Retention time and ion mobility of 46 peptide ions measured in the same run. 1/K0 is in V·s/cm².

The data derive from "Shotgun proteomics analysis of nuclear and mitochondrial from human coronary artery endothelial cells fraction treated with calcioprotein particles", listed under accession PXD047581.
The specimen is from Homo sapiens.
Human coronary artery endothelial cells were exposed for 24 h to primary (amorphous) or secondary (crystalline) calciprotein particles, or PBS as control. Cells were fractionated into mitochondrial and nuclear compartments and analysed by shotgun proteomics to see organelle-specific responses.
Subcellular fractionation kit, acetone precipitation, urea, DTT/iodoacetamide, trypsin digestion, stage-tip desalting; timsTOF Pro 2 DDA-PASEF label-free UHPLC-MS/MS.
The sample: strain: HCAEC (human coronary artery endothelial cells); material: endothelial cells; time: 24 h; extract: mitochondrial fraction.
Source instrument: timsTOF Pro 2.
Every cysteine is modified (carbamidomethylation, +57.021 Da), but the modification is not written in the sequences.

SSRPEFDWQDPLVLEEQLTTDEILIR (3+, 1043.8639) RT 52.2 min; 1/K0 = 1.041
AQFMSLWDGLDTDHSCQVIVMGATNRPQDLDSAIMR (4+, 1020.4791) RT 48.3 min; 1/K0 = 1.008
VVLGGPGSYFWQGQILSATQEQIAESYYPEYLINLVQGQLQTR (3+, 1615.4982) RT 54.5 min; 1/K0 = 1.295
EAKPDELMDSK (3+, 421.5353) RT 11.0 min; 1/K0 = 0.744
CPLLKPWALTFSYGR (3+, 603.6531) RT 43.2 min; 1/K0 = 0.835
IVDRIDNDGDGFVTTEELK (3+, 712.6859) RT 29.3 min; 1/K0 = 0.865
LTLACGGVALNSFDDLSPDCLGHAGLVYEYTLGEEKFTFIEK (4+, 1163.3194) RT 51.4 min; 1/K0 = 1.208
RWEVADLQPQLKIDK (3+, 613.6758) RT 31.1 min; 1/K0 = 0.909
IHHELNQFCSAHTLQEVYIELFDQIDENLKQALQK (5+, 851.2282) RT 52.7 min; 1/K0 = 1.025
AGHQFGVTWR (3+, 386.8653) RT 16.6 min; 1/K0 = 0.753
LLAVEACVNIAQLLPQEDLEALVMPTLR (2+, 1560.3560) RT 54.3 min; 1/K0 = 1.508
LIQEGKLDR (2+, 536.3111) RT 9.7 min; 1/K0 = 0.876
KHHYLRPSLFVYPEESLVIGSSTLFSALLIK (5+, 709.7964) RT 52.2 min; 1/K0 = 0.888
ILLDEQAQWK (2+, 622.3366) RT 28.2 min; 1/K0 = 0.938
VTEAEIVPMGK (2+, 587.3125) RT 22.5 min; 1/K0 = 0.903
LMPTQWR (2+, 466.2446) RT 19.8 min; 1/K0 = 0.790
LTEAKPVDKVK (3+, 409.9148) RT 7.7 min; 1/K0 = 0.721
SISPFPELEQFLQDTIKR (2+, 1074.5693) RT 52.0 min; 1/K0 = 1.304
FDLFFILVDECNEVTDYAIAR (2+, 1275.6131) RT 54.2 min; 1/K0 = 1.303
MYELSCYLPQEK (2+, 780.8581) RT 34.5 min; 1/K0 = 1.030
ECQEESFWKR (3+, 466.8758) RT 14.8 min; 1/K0 = 0.750
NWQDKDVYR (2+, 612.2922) RT 11.0 min; 1/K0 = 0.908
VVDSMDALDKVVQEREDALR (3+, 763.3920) RT 36.2 min; 1/K0 = 0.988
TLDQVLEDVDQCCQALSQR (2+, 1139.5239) RT 42.7 min; 1/K0 = 1.214
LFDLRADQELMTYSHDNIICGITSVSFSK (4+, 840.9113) RT 49.6 min; 1/K0 = 0.909
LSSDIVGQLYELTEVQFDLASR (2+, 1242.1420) RT 53.3 min; 1/K0 = 1.361
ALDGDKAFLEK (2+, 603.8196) RT 16.6 min; 1/K0 = 0.928
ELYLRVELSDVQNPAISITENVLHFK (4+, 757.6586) RT 51.3 min; 1/K0 = 0.978
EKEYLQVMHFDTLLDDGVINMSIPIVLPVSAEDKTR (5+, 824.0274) RT 52.0 min; 1/K0 = 1.053
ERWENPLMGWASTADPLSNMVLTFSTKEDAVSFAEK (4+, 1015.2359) RT 52.6 min; 1/K0 = 1.052
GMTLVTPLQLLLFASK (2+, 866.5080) RT 54.4 min; 1/K0 = 1.100
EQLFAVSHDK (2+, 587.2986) RT 14.1 min; 1/K0 = 0.910
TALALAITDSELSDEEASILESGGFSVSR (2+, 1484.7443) RT 51.8 min; 1/K0 = 1.417
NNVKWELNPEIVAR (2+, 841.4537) RT 30.8 min; 1/K0 = 1.099
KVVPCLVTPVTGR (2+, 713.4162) RT 22.8 min; 1/K0 = 0.971
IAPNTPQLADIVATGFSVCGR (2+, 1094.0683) RT 47.1 min; 1/K0 = 1.218
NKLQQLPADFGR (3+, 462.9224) RT 20.1 min; 1/K0 = 0.764
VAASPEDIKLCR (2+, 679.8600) RT 17.2 min; 1/K0 = 0.965
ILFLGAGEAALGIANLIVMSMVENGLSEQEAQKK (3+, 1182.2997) RT 54.6 min; 1/K0 = 1.294
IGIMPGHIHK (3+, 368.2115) RT 12.1 min; 1/K0 = 0.684
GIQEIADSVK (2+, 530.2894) RT 21.7 min; 1/K0 = 0.865
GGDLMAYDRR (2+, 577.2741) RT 11.9 min; 1/K0 = 0.892
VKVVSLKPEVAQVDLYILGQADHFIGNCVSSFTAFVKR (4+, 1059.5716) RT 52.4 min; 1/K0 = 1.239
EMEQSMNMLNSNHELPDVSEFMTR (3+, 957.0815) RT 44.0 min; 1/K0 = 1.005
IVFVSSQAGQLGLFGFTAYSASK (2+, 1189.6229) RT 50.6 min; 1/K0 = 1.273
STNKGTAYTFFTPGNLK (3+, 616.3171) RT 29.0 min; 1/K0 = 0.880